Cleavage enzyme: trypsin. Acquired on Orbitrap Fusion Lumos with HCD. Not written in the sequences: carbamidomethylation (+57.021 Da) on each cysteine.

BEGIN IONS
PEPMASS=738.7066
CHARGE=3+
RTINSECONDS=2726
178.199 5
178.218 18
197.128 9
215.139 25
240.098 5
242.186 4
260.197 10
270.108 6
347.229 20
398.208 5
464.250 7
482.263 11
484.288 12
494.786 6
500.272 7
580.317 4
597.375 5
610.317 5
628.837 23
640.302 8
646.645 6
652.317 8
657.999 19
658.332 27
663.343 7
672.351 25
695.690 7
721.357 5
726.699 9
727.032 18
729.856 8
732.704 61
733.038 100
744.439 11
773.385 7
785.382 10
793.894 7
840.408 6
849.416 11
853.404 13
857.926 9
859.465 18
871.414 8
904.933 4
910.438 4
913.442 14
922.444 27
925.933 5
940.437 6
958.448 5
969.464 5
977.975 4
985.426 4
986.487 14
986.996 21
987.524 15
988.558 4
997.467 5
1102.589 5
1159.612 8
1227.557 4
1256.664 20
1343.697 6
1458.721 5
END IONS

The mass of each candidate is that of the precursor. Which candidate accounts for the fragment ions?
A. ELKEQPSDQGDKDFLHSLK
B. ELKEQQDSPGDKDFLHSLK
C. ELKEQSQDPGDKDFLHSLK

B, sequence ELKEQQDSPGDKDFLHSLK.

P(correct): 99%
Fragment ions:
215.139  a2+
242.186  y2-H2O+
260.197  y2+
270.108  internal PGD
347.229  y3+
482.263  b4-H2O+
484.288  y4+
500.272  b4+
597.375  y5+
610.317  b5-H2O+
628.837  y11++
657.999  y17+++
658.332  y17+++ 13C
663.343  y12-H2O++
672.351  y12++
695.690  y18+++
721.357  y13-NH3++
732.704  p-H2O+++
733.038  p-NH3+++
744.439  y6+
785.382  y14-NH3++
793.894  y14++
849.416  y15-NH3++
853.404  b7-H2O+
857.926  y15++
859.465  y7+
871.414  b7+
913.442  y16-H2O++
922.444  y16++
925.933  b16-NH3++
940.437  b8-H2O+
958.448  b8+
986.487  y17++
986.996  y17++ 13C
1102.589  y9+
1159.612  y10+
1227.557  b11+
1256.664  y11+
1343.697  y12+
1458.721  y13+